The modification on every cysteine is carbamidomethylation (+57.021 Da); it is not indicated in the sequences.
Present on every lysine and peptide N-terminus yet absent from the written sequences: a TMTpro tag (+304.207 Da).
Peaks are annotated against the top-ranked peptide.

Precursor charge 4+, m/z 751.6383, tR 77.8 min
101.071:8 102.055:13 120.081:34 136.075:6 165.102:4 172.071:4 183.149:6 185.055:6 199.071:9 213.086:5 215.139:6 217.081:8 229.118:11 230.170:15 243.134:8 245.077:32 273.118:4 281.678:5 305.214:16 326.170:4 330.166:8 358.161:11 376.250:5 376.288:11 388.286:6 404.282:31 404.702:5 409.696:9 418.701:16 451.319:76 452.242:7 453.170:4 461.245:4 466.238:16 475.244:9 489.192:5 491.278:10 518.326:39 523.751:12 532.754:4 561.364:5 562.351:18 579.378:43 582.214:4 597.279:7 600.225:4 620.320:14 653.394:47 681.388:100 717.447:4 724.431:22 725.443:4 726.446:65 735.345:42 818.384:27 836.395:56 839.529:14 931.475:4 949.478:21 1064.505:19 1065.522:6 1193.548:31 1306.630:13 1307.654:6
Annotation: 451.319 [y1]; 579.378 [y2]; 726.446 [y3]; 839.529 [y4]; 376.250 [b1]; 491.278 [b2]; 620.320 [b3]; 735.345 [b4]; 836.395 [b5]; 949.478 [b6]; 1064.505 [b7]; 1193.548 [b8]; 1306.630 [b9]; 561.364 [y2-H2O]; 562.351 [y2-NH3]; 281.678 [y2-NH3^2]; 818.384 [b5-H2O]; 931.475 [b6-H2O]; 172.071 [int GN]; 199.071 [int DT-H2O]; 215.139 [int TI]; 217.081 [int DT]; 229.118 [int ID]; 243.134 [int EL]; 245.077 [int DE]; 273.118 [int TGN]; 330.166 [int DTI]; 358.161 [int IDE]; 101.071 [imm(Q)]; 102.055 [imm(E)]; 120.081 [imm(F)]; 305.214 [intact tag]
Candidates, best first:
1. ADEDTIDELIETGNSEQIFQK (0.99)
Mods: only the fixed ones
Monoisotopic mass: 3002.5217 Da
Precursor mass error: +0.8 ppm
Intensity explained: 60%
Order not shown by the fragments: I10-Q17

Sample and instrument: The analysed material came from Arabidopsis thaliana. Experimental condition: material: seedlings; medium: MS solid medium. Enzyme: trypsin. The fragmentation method was HCD, and the measurements were made on Q Exactive HF.